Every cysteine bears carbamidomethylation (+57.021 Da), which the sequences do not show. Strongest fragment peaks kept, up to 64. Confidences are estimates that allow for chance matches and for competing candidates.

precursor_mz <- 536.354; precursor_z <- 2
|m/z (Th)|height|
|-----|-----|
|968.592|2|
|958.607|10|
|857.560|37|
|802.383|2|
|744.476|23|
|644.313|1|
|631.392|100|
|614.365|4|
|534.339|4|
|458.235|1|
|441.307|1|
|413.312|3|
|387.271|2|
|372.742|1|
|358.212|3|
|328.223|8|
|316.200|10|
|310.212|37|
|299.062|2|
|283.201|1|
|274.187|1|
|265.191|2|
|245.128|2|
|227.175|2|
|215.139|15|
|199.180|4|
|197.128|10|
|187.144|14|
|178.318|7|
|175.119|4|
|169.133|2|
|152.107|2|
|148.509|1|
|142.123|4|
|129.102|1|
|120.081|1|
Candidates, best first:
1. LTLLPFIVR 0.70
2. LTLLPFLVR 0.20
Annotated peaks for the first candidate: y5 = 631.392; b3-H2O = 310.212; y7 = 857.560; y6 = 744.476; b2 = 215.139; a2 = 187.144; y5^2+ = 316.200; b2-H2O = 197.128; y8 = 958.607; b3 = 328.223; y1 = 175.119; internal LL-CO = 199.180; y4 = 534.339; y5-NH3 = 614.365; internal LPF = 358.212; a4 = 413.312; internal LL = 227.175; internal PF = 245.128; y3 = 387.271; y2 = 274.187; y6^2+ = 372.742; F immonium = 120.081; b4 = 441.307

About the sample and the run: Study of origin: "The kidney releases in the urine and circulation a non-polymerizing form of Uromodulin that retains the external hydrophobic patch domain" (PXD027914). The proteins had been digested by trypsin. Fragmentation method: HCD.